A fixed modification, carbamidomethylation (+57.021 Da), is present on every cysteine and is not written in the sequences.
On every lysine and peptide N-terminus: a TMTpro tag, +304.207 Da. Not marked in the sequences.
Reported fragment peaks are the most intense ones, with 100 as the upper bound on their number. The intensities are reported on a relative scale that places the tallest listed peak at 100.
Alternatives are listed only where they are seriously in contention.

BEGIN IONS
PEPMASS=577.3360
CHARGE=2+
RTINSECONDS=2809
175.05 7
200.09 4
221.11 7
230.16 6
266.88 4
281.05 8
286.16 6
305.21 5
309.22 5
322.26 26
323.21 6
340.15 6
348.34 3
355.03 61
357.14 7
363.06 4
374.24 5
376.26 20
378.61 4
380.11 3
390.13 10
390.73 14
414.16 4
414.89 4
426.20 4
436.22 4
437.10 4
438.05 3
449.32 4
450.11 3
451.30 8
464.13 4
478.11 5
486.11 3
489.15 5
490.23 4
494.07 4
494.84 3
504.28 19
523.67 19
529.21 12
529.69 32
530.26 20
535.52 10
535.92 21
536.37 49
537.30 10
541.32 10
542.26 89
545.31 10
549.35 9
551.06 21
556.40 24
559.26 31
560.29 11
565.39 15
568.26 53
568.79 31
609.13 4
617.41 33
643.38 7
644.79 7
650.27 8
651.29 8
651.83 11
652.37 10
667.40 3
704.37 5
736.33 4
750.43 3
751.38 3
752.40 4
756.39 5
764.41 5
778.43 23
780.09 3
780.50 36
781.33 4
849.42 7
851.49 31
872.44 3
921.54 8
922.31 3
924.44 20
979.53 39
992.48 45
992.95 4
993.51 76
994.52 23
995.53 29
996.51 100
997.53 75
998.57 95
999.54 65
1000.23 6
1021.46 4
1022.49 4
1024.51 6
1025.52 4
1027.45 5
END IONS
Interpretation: AQLYAQR
Match probability: 99%
Competing matches: none
Theoretical neutral mass: 1152.6576 Da
Precursor error: -0.1 ppm
Cleavages seen: 6 of 6
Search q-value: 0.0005
Protein match: Secreted subtilisin-like protease (KY5_1731, A0A291Q4X0)
Location: 315-321
Taxon: Streptomyces formicae
Neutral mass: 1152.657 Da
Interpreted peaks:
175.05 → y1
286.16 → y2-NH3
348.34 → a1
374.24 → y3
376.26 → b1
504.28 → b2
537.30 → y4
568.26 → prec-H2O^2
617.41 → b3
650.27 → y5
778.43 → y6
780.50 → b4
781.33 → b4 13C
851.49 → b5
979.53 → b6

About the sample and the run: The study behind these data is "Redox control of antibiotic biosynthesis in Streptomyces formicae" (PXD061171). Sampled organism(s): Streptomyces formicae. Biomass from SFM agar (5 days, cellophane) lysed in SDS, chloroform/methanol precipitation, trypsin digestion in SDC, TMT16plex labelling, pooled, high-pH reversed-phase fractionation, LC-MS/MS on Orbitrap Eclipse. The sample: material: whole-cell biomass; medium: SFM agar; time: 5 days growth. Enzymatic digestion was performed using trypsin. Fragmentation: CID; instrument: Orbitrap Eclipse. Fragment masses are of low resolution, good to about 0.5 m/z.